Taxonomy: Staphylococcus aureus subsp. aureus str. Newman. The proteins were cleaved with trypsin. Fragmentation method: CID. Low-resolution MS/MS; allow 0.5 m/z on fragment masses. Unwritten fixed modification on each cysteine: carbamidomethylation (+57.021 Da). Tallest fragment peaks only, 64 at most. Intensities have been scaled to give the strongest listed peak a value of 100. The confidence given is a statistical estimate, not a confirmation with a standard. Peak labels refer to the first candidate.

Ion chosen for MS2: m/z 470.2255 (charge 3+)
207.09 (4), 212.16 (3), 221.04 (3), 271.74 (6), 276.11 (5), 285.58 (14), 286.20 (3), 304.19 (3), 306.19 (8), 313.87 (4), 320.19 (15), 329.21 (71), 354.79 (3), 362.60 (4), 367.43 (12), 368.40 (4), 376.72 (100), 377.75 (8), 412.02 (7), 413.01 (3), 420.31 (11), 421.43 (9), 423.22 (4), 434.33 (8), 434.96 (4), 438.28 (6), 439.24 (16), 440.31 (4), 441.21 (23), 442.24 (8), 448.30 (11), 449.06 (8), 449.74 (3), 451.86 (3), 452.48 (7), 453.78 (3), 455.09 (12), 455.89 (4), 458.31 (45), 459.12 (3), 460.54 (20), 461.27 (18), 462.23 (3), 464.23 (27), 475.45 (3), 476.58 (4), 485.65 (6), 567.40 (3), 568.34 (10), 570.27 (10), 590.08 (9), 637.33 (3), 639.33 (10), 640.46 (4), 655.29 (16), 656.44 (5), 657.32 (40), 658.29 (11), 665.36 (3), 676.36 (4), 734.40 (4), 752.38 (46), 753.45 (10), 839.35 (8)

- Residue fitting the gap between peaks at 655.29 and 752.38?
  The gap equals 97.09 and corresponds to proline (P), which has a residue mass of 97.05.

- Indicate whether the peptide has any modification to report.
  Modifications to report: none.

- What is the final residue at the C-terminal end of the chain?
  Arginine, written R.

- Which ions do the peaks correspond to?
  439.24 y3 +YTR
568.34 y4 +E
655.29 y5 +S
752.38 y6 +P
376.72 y6^2
839.35 y7 +S
420.31 y7^2
304.19 b2 +RF
441.21 b3 +H
570.27 b4 +E
285.58 b4^2
657.32 b5 +S
329.21 b5^2
567.40 b9^2
637.33 y5-H2O
734.40 y6-H2O
423.22 b3-H2O
639.33 b5-H2O
464.23 precursor-H2O^3
440.31 y3+i
442.24 b3+i
640.46 b5-H2O+i
656.44 y5+i
658.29 b5+i
753.45 y6+i

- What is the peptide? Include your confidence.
  RFHESPSEYTR
P(correct): 0.99
Other contenders: none in contention

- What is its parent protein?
  UvrABC system protein A (uvrA, P63382), residues 384 to 394.

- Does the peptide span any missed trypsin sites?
  After R1; 1 in total.

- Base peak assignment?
  m/z: 376.72 | Ion: y6^2 | Description: the last 6 residues (PSEYTR), charge 2+